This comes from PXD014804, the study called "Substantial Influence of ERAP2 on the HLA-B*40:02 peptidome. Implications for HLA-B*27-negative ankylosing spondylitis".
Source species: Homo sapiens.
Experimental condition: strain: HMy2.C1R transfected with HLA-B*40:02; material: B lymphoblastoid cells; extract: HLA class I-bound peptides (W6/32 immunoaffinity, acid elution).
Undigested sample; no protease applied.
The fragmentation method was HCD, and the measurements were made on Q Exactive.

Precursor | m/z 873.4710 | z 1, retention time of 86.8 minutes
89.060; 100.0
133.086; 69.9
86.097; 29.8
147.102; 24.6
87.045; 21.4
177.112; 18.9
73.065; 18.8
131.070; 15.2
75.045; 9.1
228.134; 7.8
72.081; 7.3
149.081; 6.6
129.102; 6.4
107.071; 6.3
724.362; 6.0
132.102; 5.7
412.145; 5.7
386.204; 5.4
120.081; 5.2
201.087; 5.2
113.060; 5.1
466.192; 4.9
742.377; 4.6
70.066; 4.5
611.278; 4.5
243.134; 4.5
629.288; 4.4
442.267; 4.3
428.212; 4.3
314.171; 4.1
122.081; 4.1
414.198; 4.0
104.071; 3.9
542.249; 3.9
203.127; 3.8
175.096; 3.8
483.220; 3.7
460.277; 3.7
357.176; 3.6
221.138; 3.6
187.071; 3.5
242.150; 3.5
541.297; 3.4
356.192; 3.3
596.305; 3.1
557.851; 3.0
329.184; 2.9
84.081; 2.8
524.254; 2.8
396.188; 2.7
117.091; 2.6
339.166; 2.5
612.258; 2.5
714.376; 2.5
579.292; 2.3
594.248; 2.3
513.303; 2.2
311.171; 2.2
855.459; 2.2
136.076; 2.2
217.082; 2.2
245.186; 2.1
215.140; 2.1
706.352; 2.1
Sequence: DALNQSII (prob. 35%); alternatively EGLNQSLI (prob. 30%); alternatively GEGGLQSLL (prob. 20%)
Measured neutral mass: 872.464 Da
Annotated peaks, assuming the first:
| m/z | ion |
|---|---|
| 132.10 | y1 |
| 245.19 | y2 |
| 460.28 | y4 |
| 187.07 | b2 |
| 414.20 | b4 |
| 629.29 | b6 |
| 742.38 | b7 |
| 442.27 | y4-H2O |
| 396.19 | b4-H2O |
| 611.28 | b6-H2O |
| 612.26 | b6-NH3 |
| 724.36 | b7-H2O |
| 386.20 | a4 |
| 714.38 | a7 |
| 855.46 | parent-H2O |
| 86.10 | immonium L/I |